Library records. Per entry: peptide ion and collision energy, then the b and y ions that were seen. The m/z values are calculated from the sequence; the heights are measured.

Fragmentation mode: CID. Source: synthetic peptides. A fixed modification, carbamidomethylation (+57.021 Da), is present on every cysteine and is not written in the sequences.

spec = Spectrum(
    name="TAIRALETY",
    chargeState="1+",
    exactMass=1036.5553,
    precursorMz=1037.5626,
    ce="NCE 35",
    mz=[412.171, 442.277, 513.314, 525.255, 596.293, 626.398, 752.394, 755.441, 856.489, 865.478, 936.515],
    h=[0.8, 21.6, 5.7, 0.6, 0.8, 15.9, 7.4, 100.0, 30.3, 7.6, 4.4],
    ann=["y3", "b4", "b5", "y4", "y5", "b6", "y6", "b7", "b8", "y7", "y8"]
)

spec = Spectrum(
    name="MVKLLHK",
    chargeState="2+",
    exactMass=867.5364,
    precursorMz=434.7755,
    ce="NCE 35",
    mz=[147.113, 231.116, 236.651, 284.172, 293.193, 319.721, 359.211, 361.723, 369.255, 397.256, 472.295, 510.340, 585.379, 638.435, 722.438, 737.503],
    h=[36.4, 16.1, 0.9, 18.4, 9.9, 20.0, 13.9, 15.5, 21.1, 21.5, 21.6, 34.3, 29.0, 67.8, 100.0, 21.9],
    ann=["y1", "b2", "b4++", "y2", "b5++", "y5++", "b3", "b6++", "y6++", "y3", "b4", "y4", "b5", "y5", "b6", "y6"]
)

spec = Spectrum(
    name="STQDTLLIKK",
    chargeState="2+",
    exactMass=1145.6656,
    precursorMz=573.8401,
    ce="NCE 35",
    mz=[189.087, 275.208, 317.146, 358.257, 388.292, 415.771, 432.173, 479.800, 501.376, 530.324, 533.220, 614.460, 646.304, 715.508, 759.388, 830.535, 872.472, 958.593, 1000.567],
    h=[11.5, 45.0, 4.7, 3.9, 32.1, 3.4, 40.9, 90.9, 38.0, 58.3, 9.7, 25.4, 9.1, 97.5, 23.2, 100.0, 22.3, 54.5, 5.1],
    ann=["b2", "y2", "b3", "y6++", "y3", "y7++", "b4", "y8++", "y4", "y9++", "b5", "y5", "b6", "y6", "b7", "y7", "b8", "y8", "b9"]
)

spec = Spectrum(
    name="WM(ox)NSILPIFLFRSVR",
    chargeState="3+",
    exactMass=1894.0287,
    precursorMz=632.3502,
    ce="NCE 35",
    mz=[181.113, 259.164, 274.187, 332.698, 334.122, 361.219, 389.240, 448.165, 462.774, 517.320, 519.316, 535.197, 567.843, 624.385, 648.281, 664.389, 680.927, 724.443, 761.365, 777.473, 781.464, 811.432, 854.982, 858.418, 860.966, 924.541, 971.502, 1037.625, 1118.570, 1134.678, 1247.762, 1360.846, 1534.824],
    h=[0.3, 1.0, 0.7, 1.3, 8.4, 1.1, 2.9, 2.3, 3.6, 2.5, 10.7, 4.1, 17.8, 45.5, 3.2, 1.5, 30.4, 19.3, 4.8, 2.4, 100.0, 1.3, 20.6, 0.6, 4.0, 1.4, 0.5, 0.8, 0.8, 1.8, 0.1, 0.2, 0.1],
    ann=["y3++", "y4++", "y2", "y5++", "b2", "y3", "y6++", "b3", "y7++", "y4", "y8++", "b4", "y9++", "y10++", "b5", "y5", "y11++", "y12++", "b6", "y6", "y13++", "b13++", "y14++", "b7", "b14++", "y7", "b8", "y8", "b9", "y9", "y10", "y11", "b12"]
)

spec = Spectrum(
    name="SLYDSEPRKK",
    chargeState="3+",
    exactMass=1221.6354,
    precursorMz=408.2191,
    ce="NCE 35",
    mz=[138.108, 147.113, 201.123, 216.158, 264.684, 275.208, 329.206, 364.187, 372.722, 430.235, 431.309, 474.725, 479.214, 511.767, 528.362, 538.772, 566.246, 568.309, 657.404, 695.288, 744.436, 859.463, 948.442],
    h=[0.1, 0.2, 7.8, 0.1, 1.6, 0.1, 0.1, 1.0, 2.3, 3.6, 1.2, 0.1, 0.4, 100.0, 0.2, 0.1, 0.1, 1.2, 0.1, 0.2, 0.1, 0.1, 0.1],
    ann=["y2++", "y1", "b2", "y3++", "y4++", "y2", "y5++", "b3", "y6++", "y7++", "y3", "b8++", "b4", "y8++", "y4", "b9++", "b5", "y9++", "y5", "b6", "y6", "y7", "b8"]
)

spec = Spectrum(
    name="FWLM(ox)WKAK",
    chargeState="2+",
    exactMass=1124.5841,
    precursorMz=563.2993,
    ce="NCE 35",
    mz=[218.150, 334.155, 346.245, 396.725, 447.239, 489.765, 490.247, 532.324, 594.274, 679.360, 780.354, 792.444, 908.449, 978.523, 979.486],
    h=[6.6, 47.4, 3.5, 3.0, 9.7, 17.6, 10.1, 20.8, 7.5, 27.4, 6.6, 100.0, 4.3, 3.3, 13.3],
    ann=["y2", "b2", "y3", "y6++", "b3", "y7++", "b7++", "y4", "b4", "y5", "b5", "y6", "b6", "y7", "b7"]
)

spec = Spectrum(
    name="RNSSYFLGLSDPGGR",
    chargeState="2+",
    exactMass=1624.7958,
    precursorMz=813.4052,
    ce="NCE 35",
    mz=[232.140, 271.151, 289.162, 351.182, 358.183, 386.215, 436.235, 445.215, 463.230, 501.242, 563.288, 588.274, 591.301, 608.279, 634.817, 669.328, 678.333, 697.839, 701.358, 726.349, 735.355, 755.347, 758.379, 868.431, 871.463, 925.453, 1018.532, 1038.537, 1125.569, 1181.595, 1240.596, 1268.627, 1337.648, 1355.659, 1394.670, 1451.691, 1469.702],
    h=[0.1, 0.1, 0.3, 0.4, 0.2, 71.3, 0.1, 0.2, 0.3, 0.2, 0.7, 0.4, 0.4, 0.6, 0.4, 0.5, 0.6, 0.4, 0.8, 0.6, 0.3, 1.3, 1.4, 1.3, 0.8, 0.6, 0.8, 1.0, 0.8, 0.4, 100.0, 0.3, 0.4, 0.4, 0.1, 0.8, 1.0],
    ann=["y2", "b2", "y3", "y7++", "b3", "y4", "y9++", "b4", "b8++", "y5", "b10++", "y6", "y11++", "b5", "y12++", "b12++", "y13++", "b13++", "y7", "b14++", "y14++", "b6", "y8", "b7", "y9", "b8", "y10", "b9", "b10", "y11", "b11", "y12", "b12", "y13", "b13", "b14", "y14"]
)

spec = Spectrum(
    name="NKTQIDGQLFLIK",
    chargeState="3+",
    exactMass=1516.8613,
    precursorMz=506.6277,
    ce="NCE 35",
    mz=[147.113, 187.144, 236.629, 243.145, 260.197, 293.171, 317.220, 344.193, 350.685, 373.281, 379.196, 381.250, 409.760, 443.225, 467.274, 472.251, 499.767, 520.349, 523.816, 573.301, 585.336, 587.845, 629.843, 633.433, 638.369, 686.385, 700.362, 702.417, 757.384, 761.492, 818.513, 885.442, 933.540, 998.527, 1046.625, 1258.679],
    h=[18.7, 3.4, 2.9, 27.2, 28.2, 21.5, 16.2, 5.4, 42.1, 37.3, 18.3, 5.4, 23.1, 45.6, 32.8, 43.5, 48.7, 73.1, 18.8, 20.0, 20.9, 7.2, 69.1, 67.2, 42.4, 100.0, 18.6, 8.8, 5.4, 13.2, 44.5, 10.5, 35.4, 1.6, 0.4, 1.4],
    ann=["y1", "y3++", "b4++", "b2", "y2", "b5++", "y5++", "b3", "b6++", "y3", "b7++", "y6++", "y7++", "b8++", "y8++", "b4", "b9++", "y4", "y9++", "b10++", "b5", "y10++", "b11++", "y5", "y11++", "b12++", "b6", "y12++", "b7", "y6", "y7", "b8", "y8", "b9", "y9", "b11"]
)

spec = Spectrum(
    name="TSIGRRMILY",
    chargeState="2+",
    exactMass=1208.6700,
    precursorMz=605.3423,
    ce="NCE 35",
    mz=[182.081, 189.087, 258.150, 295.165, 302.171, 336.201, 359.193, 401.721, 408.249, 454.760, 458.263, 511.302, 514.805, 515.294, 539.290, 554.818, 671.395, 695.391, 802.435, 851.492, 908.513, 915.519, 1021.598, 1028.603],
    h=[22.2, 3.2, 0.4, 23.1, 0.7, 17.8, 1.1, 21.1, 2.1, 8.2, 37.1, 14.0, 100.0, 100.0, 1.8, 12.9, 6.8, 13.9, 0.7, 0.8, 2.2, 2.7, 0.4, 1.7],
    ann=["y1", "b2", "b5++", "y2", "b3", "b6++", "b4", "b7++", "y3", "y7++", "b8++", "y8++", "b9++", "b5", "y4", "y9++", "b6", "y5", "b7", "y6", "y7", "b8", "y8", "b9"]
)

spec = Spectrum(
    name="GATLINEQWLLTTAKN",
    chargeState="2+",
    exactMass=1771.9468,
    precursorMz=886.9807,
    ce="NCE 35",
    mz=[261.156, 332.193, 343.198, 433.241, 456.282, 534.288, 570.325, 602.322, 647.372, 659.344, 699.367, 715.886, 760.456, 772.428, 820.954, 822.951, 827.426, 858.470, 946.536, 1013.505, 1074.594, 1126.589, 1203.637, 1239.673, 1317.680, 1340.721, 1430.764, 1441.769, 1512.806, 1543.848, 1640.901],
    h=[6.0, 9.9, 7.9, 33.9, 18.7, 87.4, 3.9, 0.8, 74.3, 4.5, 12.0, 4.0, 43.2, 12.2, 8.4, 9.0, 14.2, 12.4, 51.9, 20.0, 36.5, 40.1, 30.5, 63.7, 100.0, 28.0, 23.2, 7.0, 18.0, 2.1, 0.7],
    ann=["y2", "y3", "b4", "y4", "b5", "y5", "b6", "y10++", "y6", "y11++", "b7", "y12++", "y7", "y13++", "b15++", "y14++", "b8", "y15++", "y8", "b9", "y9", "b10", "y10", "b11", "y11", "b12", "y12", "b13", "b14", "y13", "b15"]
)

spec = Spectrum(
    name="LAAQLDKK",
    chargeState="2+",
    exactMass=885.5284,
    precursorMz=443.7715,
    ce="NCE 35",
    mz=[147.113, 185.128, 252.163, 256.166, 275.208, 316.192, 351.711, 370.719, 384.224, 387.229, 390.235, 497.308, 503.319, 612.335, 631.377, 702.414, 740.430, 773.452],
    h=[44.8, 37.5, 6.6, 8.2, 97.9, 20.1, 32.5, 46.5, 34.7, 70.5, 31.7, 27.6, 19.9, 100.0, 13.4, 53.1, 18.1, 22.7],
    ann=["y1", "b2", "y4++", "b3", "y2", "y5++", "y6++", "b7++", "b4", "y7++", "y3", "b5", "y4", "b6", "y5", "y6", "b7", "y7"]
)

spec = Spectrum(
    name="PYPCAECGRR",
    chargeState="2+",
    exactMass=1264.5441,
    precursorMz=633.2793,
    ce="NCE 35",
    mz=[261.123, 331.220, 339.161, 358.176, 388.242, 454.695, 503.221, 518.207, 546.224, 548.272, 584.753, 677.315, 718.286, 748.352, 878.317, 908.383, 935.339, 1005.435, 1091.440, 1168.499],
    h=[14.4, 0.9, 1.3, 1.5, 2.4, 2.6, 100.0, 3.5, 1.9, 28.6, 35.5, 2.8, 12.9, 4.5, 2.1, 1.7, 0.3, 12.4, 21.7, 0.1],
    ann=["b2", "y2", "y5++", "b3", "y3", "y7++", "y8++", "b4", "b9++", "y4", "y9++", "y5", "b6", "y6", "b7", "y7", "b8", "y8", "b9", "y9"]
)

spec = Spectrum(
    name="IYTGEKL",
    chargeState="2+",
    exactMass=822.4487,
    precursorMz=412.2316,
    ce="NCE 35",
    mz=[132.102, 260.197, 274.158, 277.155, 346.684, 355.690, 378.202, 389.239, 435.224, 446.261, 547.309, 564.266, 692.361, 710.372],
    h=[1.1, 1.1, 0.3, 32.7, 1.7, 0.7, 6.0, 2.4, 0.1, 8.7, 100.0, 1.2, 6.0, 8.1],
    ann=["y1", "y2", "y5++", "b2", "b6++", "y6++", "b3", "y3", "b4", "y4", "y5", "b5", "b6", "y6"]
)